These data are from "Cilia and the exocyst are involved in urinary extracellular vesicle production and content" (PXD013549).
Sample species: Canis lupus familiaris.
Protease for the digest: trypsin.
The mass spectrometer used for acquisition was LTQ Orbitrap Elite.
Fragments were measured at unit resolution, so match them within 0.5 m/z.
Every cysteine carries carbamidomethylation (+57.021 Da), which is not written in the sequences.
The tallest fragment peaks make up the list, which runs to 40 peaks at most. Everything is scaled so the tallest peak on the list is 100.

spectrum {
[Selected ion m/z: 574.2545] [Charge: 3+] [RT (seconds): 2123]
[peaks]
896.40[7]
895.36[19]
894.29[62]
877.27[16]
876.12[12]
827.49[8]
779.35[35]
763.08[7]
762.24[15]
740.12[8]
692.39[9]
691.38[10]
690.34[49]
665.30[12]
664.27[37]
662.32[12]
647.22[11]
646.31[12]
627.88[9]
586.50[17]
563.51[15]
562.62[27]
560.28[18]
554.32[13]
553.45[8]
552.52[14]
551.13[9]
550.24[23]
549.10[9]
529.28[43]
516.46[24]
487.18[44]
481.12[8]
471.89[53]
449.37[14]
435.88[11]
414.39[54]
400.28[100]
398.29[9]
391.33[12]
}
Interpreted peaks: 414.39 -> b7++ | 471.89 -> b8++ | 487.18 -> y12+++ | 516.46 -> y8++ or b13+++ | 529.28 -> b9++ | 550.24 -> y4 | 551.13 -> y4 iso1 | 560.28 -> b5-NH3 | 586.50 -> b10++ | 627.88 -> b11-H2O++ | 646.31 -> y5-H2O | 662.32 -> a6 | 664.27 -> y5 | 665.30 -> y5 iso1 | 690.34 -> b6 | 691.38 -> b6 iso1 | 762.24 -> y6-NH3 | 763.08 -> y6-NH3 iso1 | 779.35 -> y6 | 827.49 -> b7 | 877.27 -> y7-NH3 | 894.29 -> y7 | 895.36 -> y7 iso1
Assignment: FDRGTLHDDNTCNR
Confidence: fairly confident
Chemical formula: C68H105N25O26S
Precursor mass error: +1.9 ppm
Matched intensity: 67%
Cleavages seen: 6 of 13
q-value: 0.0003